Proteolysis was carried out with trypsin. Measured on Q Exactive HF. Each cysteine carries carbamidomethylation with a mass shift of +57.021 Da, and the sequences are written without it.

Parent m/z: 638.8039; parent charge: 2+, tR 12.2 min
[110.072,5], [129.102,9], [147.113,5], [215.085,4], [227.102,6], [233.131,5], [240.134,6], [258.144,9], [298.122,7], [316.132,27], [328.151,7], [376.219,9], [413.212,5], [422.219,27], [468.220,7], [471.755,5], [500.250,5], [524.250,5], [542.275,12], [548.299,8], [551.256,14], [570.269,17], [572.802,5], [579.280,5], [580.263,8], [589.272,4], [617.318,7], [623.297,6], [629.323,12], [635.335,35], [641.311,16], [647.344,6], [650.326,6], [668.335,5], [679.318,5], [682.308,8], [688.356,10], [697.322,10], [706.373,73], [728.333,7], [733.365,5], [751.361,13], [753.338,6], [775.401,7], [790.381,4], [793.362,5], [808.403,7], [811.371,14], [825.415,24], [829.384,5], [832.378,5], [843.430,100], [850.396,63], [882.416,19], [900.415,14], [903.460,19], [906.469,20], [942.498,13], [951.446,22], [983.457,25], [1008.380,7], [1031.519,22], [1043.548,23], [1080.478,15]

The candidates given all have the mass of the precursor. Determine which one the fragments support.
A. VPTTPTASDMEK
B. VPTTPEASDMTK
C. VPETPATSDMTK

C, namely VPETPATSDMTK.

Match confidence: 0.99
Fragment assignments: {"y1-H2O+": 129.102, "y1+": 147.113, "y11-H2O++": 580.263, "y11++": 589.272, "y6+": 682.308, "y7+": 753.338, "y8-H2O+": 832.378, "y8+": 850.396, "y9+": 951.446, "y10+": 1080.478}